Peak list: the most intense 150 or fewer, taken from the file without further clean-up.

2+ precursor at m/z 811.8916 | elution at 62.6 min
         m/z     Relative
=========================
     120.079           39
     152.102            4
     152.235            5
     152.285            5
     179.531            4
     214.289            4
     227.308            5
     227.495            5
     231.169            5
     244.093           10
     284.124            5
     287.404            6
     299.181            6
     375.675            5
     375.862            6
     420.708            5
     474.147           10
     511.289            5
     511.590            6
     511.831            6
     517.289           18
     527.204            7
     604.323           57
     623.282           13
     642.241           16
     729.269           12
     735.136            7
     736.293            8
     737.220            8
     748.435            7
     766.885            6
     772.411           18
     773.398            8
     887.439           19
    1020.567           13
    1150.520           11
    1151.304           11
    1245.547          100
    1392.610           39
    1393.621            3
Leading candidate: RAAAFSPADQDDFVI
Confidence: 99%
Precursor error: -3.1 ppm | Cleavages seen: 7 of 14 | Protein match: SH3 domain-binding protein 4 (SH3BP4, Q9P0V3) | Residues: 949-963 | Precursor neutral mass: 1621.769 Da | Residues the ladder does not order: R1-A3, A4-F5, P7-A8, Q10-D12, V14-I15
Annotation:
1245.547 → b12
604.323 → b6
1392.610 → b13
120.079 → imm. F
887.439 → b9
517.289 → b5
772.411 → b8
642.241 → PADQDD internal
623.282 → b12^2
244.093 → DQ internal
474.147 → DQDD internal
299.181 → b3
231.169 → y2
284.124 → PAD internal
1393.621 → b13 M+1

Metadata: The analysed material came from Homo sapiens. Immunopeptidomics of patient-derived diffuse intrinsic pontine glioma (DIPG) cell lines to find HLA class I-presented peptide targets for immunotherapy. Four HLA-A*02:01-positive cell lines were lysed and HLA complexes captured sequentially, first with the anti-HLA-A2 antibody BB7.2, then with the pan class I antibody W6/32, giving one run per antibody per line. These are peptides measured without any protease digest.